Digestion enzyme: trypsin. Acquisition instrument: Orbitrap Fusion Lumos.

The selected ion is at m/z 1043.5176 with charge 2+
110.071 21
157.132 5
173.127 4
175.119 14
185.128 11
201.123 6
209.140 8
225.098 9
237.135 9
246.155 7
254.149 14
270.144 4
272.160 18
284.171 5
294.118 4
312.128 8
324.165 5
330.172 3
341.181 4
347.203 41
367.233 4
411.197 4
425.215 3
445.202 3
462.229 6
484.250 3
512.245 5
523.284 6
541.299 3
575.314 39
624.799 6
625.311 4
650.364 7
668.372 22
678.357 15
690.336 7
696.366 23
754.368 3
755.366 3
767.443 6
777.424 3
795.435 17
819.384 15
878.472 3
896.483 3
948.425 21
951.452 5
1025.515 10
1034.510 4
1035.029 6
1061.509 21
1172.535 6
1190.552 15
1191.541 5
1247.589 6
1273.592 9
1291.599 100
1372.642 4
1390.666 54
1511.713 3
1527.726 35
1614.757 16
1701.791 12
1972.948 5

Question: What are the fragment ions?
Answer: y1 = 175.119 | y2 = 246.155 | y3 = 347.203 | y4 = 462.229 | y5 = 575.314 | y6 = 690.336 | y7 = 819.384 | y8 = 948.425 | y9 = 1061.509 | y10 = 1190.552 | y11 = 1291.599 | y12 = 1390.666 | y13 = 1527.726 | y14 = 1614.757 | y15 = 1701.791 | y17++ = 951.452 | y18 = 1972.948 | b2 = 185.128 | b3 = 272.160 | b7 = 696.366 | b8 = 795.435 | b9 = 896.483 | b10 = 1025.515 | b14 = 1511.713 | y4-NH3 = 445.202 | y10-H2O = 1172.535 | y11-H2O = 1273.592 | y13-H2O++ = 755.366 | b3-H2O = 254.149 | b4-H2O = 367.233 | b6-H2O = 541.299 | b7-H2O = 678.357 | b8-H2O = 777.424 | b9-H2O = 878.472 | a2 = 157.132 | a7 = 668.372 | a8 = 767.443 | parent-H2O++ = 1034.510 | int. SL-CO = 173.127 | int. SL = 201.123 | int. HV-CO = 209.140 | int. SH = 225.098 | int. HV = 237.135 | int. SSH-H2O = 294.118 | int. SSH = 312.128 | int. SHV = 324.165 | int. SSHV = 411.197 | int. LSSH = 425.215 | imm(H) = 110.071

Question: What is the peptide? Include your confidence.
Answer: LASLSSHVTELEEDLDTAR (confident, 99%)